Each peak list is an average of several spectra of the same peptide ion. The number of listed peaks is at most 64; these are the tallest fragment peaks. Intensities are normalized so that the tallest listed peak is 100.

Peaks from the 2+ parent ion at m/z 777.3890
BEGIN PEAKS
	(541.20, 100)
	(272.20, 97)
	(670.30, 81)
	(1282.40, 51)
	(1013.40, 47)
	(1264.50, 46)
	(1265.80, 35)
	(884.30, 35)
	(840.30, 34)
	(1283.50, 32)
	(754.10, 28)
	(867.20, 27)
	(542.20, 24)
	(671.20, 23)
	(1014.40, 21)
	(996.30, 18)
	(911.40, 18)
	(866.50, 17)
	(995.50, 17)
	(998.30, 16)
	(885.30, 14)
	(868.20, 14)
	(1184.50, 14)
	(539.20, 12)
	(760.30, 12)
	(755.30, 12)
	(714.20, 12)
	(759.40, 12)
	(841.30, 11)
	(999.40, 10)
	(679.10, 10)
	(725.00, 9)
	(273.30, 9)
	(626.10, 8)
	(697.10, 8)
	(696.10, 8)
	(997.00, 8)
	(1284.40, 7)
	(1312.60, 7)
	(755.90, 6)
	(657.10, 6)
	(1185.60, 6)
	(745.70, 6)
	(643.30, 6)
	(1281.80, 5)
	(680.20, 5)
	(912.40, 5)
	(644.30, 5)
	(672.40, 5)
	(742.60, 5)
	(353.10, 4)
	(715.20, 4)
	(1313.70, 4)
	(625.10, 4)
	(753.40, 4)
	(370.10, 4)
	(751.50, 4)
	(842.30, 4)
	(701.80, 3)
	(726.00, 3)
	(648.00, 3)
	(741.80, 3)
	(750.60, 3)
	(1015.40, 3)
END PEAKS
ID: QIQWSAGIEPGDPR (confident)
Elemental formula: C68H104N20O22; Calculated monoisotopic mass: 1552.7634 Da; Intensity explained: 76%; Bonds covered: 8 of 13; Protein: Isocitrate lyase (aceA, P0A9G6); Species: Escherichia coli; Residues whose order the peaks leave open: Q1-I2, G7-I8, P10-D12, P13-R14
Peak identities: 272.20 y2, 353.10 b3-NH3, 539.20 b4-NH3, 541.20 y5, 542.20 y5 isotope, 625.10 b5-H2O, 626.10 b5-NH3, 643.30 b5, 670.30 y6, 671.20 y6 isotope, 696.10 b6-H2O, 697.10 b6-NH3, 714.20 b6, 715.20 b6 isotope, 753.40 b7-H2O, 840.30 y8, 841.30 y8 isotope, 866.50 b8-H2O, 884.30 b8, 885.30 b8 isotope, 911.40 y9, 912.40 y9 isotope, 995.50 b9-H2O, 996.30 b9-NH3, 998.30 y10, 999.40 y10 isotope, 1013.40 b9, 1014.40 b9 isotope, 1184.50 y11, 1185.60 y11 isotope, 1264.50 b12-H2O, 1282.40 b12, 1283.50 b12 isotope, 1312.60 y12, 1313.70 y12 isotope

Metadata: The sample is from Escherichia coli. Tandem mass spectra were obtained by CID. MS2 resolution: low (0.5 m/z tolerance).